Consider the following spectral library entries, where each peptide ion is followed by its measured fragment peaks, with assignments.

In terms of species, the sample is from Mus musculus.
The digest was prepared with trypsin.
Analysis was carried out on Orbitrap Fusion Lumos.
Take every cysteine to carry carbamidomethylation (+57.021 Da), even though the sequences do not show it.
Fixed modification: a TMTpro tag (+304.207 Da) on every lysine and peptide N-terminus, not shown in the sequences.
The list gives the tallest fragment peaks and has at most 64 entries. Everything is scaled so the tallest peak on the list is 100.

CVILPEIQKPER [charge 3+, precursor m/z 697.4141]
2089.227  16
1934.102  37
1807.979  6
1800.952  3
1779.986  16
1776.974  20
1775.971  10
1772.960  8
1771.952  6
1769.962  3
1762.958  6
1758.944  5
1704.938  6
1629.898  3
1625.986  9 "y11+"
1526.917  16 "y10+"
1469.866  3
1413.833  27 "y9+"
1396.809  3 "y9-NH3+"
1370.797  4
1300.751  100 "y8+"
1283.724  7 "y8-NH3+"
1257.715  9 "b8+"
1203.700  5 "y7+"
1145.632  22
1127.609  4
1074.657  11 "y6+"
1016.576  5 "b6+"
961.572  6 "y5+"
919.538  6
900.545  10 "internal PEIQK"
833.515  3 "y4+"
816.487  3 "y4-NH3+"
790.480  19 "b4+"
747.394  4
677.396  32 "b3+"
676.357  4
649.401  4 "a3+"
564.312  32 "b2+"
537.832  6 "y6++"
536.318  9 "a2+"
522.277  3
494.283  4
491.275  4
465.244  29 "b1+"
451.319  8
437.249  5 "a1+"
409.194  4
401.213  12 "y3+"
388.287  9
384.187  6 "y3-NH3+"
381.199  3
374.235  3
340.186  4 "internal LPE"
323.224  5
305.214  15 "tag ion"
260.105  4
236.081  3
232.111  4
230.169  11
227.102  8 "internal PE"
199.107  3 "internal PE-CO"
175.118  14 "y1+"
110.071  4
Confidence in the match: firm

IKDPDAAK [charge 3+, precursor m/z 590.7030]
1613.976  43
1611.956  39
1461.848  18
1459.850  23
1457.839  13
1455.834  25
1453.836  7
1179.753  10
1179.674  17
1025.568  36
1023.538  10
1021.581  19
1008.546  10
965.625  79 "b3+"
961.546  32
959.540  33
958.542  8
956.532  17
920.497  16 "y6+"
810.505  76
808.498  70
805.471  100 "y5+"
736.461  9
708.419  8 "y4+"
706.411  8
695.478  12
683.417  8
675.398  7
661.418  7
650.353  19
648.347  16
624.873  9 "b6++"
593.392  56 "y3+"
576.310  7
558.837  34
548.370  12
548.335  19
523.798  8
522.355  23 "y2+"
519.345  9
491.277  7
451.319  67 "y1+"
447.324  9
434.256  11
433.272  9
418.297  44 "b1+"
404.279  12
390.302  21 "a1+"
388.287  28
376.250  10
323.224  29
305.214  76 "tag ion"
284.123  9 "internal PDA"
248.193  9
232.176  12
230.170  89
227.102  9
199.107  10
175.119  30
173.149  8
158.092  7
136.075  19
120.080  8
110.071  29
Confidence in the match: firm

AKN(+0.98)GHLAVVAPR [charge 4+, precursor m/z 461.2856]
1380.889  27
1225.760  13
1223.755  53
1202.747  3
1117.658  52 "b5+"
1089.664  44 "a5+"
1073.669  3
1071.656  7
1066.626  3
1034.570  5 "y10+"
980.600  100 "b4+"
961.537  4
952.605  18 "a4+"
934.543  4
923.579  19 "b3+"
919.544  6 "y9+"
862.522  3 "y8+"
825.480  8
824.477  4
823.474  3
808.552  12 "b2+"
797.485  2
780.557  2 "a2+"
768.458  4
766.430  7
764.422  4
725.465  20 "y7+"
631.408  3
566.345  3
541.344  34 "y5+"
532.340  11
504.345  3
490.302  8
451.319  16
442.276  27 "y4+"
433.308  4
418.297  6
404.281  4
388.287  7
376.251  11 "b1+"
362.235  4
348.256  5 "a1+"
343.208  10 "y3+"
326.182  10 "y3-NH3+"
323.224  3
305.214  14 "tag ion"
284.196  2 "internal LAV"
272.171  11 "y2+"
270.181  7 "internal AVV"
255.145  33 "y2-NH3+"
250.149  4
232.176  2
230.170  9
212.139  3
195.087  3 "internal GH"
185.128  3 "internal LA"
175.119  12 "y1+"
171.112  5 "internal AV"
167.092  3 "internal GH-CO"
158.092  5 "y1-NH3+"
143.117  3 "internal AV-CO"
140.081  3
136.075  3
110.071  46 "immonium H"
Confidence in the match: firm